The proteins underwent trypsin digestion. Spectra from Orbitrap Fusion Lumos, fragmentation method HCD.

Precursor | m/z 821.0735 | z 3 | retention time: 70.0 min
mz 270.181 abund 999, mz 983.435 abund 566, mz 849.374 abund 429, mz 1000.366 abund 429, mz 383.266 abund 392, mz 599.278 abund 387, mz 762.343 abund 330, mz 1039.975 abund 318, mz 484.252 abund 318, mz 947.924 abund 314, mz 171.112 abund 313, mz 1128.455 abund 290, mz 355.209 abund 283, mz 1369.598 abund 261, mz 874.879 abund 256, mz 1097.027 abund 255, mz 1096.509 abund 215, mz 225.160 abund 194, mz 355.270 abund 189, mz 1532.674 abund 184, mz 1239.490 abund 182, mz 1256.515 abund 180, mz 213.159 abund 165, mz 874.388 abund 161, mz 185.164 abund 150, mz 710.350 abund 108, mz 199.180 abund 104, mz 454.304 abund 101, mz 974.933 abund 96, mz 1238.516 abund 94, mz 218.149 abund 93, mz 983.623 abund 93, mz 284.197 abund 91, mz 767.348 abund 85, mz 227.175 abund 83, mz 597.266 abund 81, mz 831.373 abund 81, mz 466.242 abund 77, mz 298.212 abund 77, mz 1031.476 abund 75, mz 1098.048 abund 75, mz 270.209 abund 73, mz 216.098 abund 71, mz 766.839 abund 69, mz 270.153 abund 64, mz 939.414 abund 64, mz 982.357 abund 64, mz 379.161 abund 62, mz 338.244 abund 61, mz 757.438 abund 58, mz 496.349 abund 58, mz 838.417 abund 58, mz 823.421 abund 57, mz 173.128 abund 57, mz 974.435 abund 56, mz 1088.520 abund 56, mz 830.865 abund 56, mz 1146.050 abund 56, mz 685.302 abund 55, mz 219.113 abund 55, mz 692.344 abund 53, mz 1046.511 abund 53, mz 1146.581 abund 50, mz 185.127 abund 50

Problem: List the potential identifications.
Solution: GLVLIAFSQYLQKC(+47.98)SYDEHAK (90%)

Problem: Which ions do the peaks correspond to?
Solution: 171.112: b2+ | 185.127: internal-IA | 185.164: internal-LV-CO | 199.180: internal-LI-CO | 213.159: internal-LV | 216.098: internal-SQ | 218.149: y2+ | 219.113: internal-AF | 227.175: internal-LI | 270.181: b3+ | 298.212: internal-LIA | 355.209: y3+ | 355.270: a4+ | 379.161: internal-SQY | 383.266: b4+ | 466.242: y4-H2O+ | 484.252: y4+ | 496.349: b5+ | 599.278: y5+ | 685.302: y11++ | 762.343: y6+ | 766.839: y12++ | 830.865: y13++ | 831.373: y7-H2O+ | 849.374: y7+ | 874.388: y14++ | 939.414: y15-NH3++ | 947.924: y15++ | 974.435: y16-H2O++ | 974.933: y16-NH3++ | 982.357: y8-H2O+ | 983.435: y16++ | 1000.366: y8+ | 1031.476: y17-NH3++ | 1039.975: y17++ | 1096.509: y18++ | 1128.455: y9+ | 1146.050: y19++ | 1238.516: y10-H2O+ | 1239.490: y10-NH3+ | 1256.515: y10+ | 1369.598: y11+ | 1532.674: y12+

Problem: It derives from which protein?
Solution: Albumin (Alb, P07724), residues 45 to 65.

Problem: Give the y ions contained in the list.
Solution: y2, y3, y4, y5, y6, y7, y8, y9, y10, y11, y12, y13, y14, y15, y16, y17, y18 and y19.

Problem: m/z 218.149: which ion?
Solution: The ion y2+ gives the peak at m/z 218.149; it corresponds to the last 2 residues (AK), charge 1+.

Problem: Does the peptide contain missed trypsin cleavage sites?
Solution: After K13; 1 in total.